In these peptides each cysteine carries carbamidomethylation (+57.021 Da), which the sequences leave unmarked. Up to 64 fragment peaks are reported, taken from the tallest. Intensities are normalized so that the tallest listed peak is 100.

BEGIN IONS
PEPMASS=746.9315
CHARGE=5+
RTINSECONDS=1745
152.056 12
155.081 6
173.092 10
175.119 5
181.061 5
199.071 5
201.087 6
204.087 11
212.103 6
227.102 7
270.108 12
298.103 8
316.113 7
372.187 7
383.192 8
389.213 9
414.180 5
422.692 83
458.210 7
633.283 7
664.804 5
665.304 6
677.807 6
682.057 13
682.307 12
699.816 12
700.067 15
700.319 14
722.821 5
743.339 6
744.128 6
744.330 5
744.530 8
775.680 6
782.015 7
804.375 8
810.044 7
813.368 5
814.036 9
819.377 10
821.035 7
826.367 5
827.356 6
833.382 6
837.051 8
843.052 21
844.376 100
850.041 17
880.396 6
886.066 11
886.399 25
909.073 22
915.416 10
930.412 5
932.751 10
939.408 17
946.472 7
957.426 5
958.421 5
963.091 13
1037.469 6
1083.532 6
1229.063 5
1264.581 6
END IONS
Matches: {"EADLVTTHELGHNFGAEHDPDGLAECAPNEDQGGK": "90%"}
PTMs: only the fixed ones | Chemical formula: C155H232N46O60S | Calculated monoisotopic mass: 3729.6238 Da | Intensity explained: 55% | Cleavages seen: 10 of 34 | Residues the ladder does not order: E1-A2, L4-D19, P20-L23, P28-N29, E30-D31, Q32-K35
Identified fragments: 173.092 a2+, 201.087 b2+, 212.103 int PN, 270.108 int PDG, 298.103 b3-H2O+, 316.113 b3+, 372.187 y4-NH3+, 383.192 int PDGL, 389.213 y4+, 414.180 y8-NH3++, 422.692 y8++, 458.210 y9++, 633.283 y6+, 819.377 b23+++, 826.367 y8-H2O+, 827.356 y8-NH3+, 843.052 b24+++, 844.376 y8+, 886.066 b25+++, 886.399 b25+++ isotope, 915.416 y9+, 939.408 b26+++, 963.091 b27+++, 1037.469 b19++

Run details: Tissue samples come in paired C and N pieces from nine donors (G2–G10), possibly cancer and adjacent normal tissue. Plasma and RB samples were processed in triplicate with additional pretreatment variants (SMSC, RPR). Proteins were cut into peptides with trypsin. MS2 fragmentation method: HCD.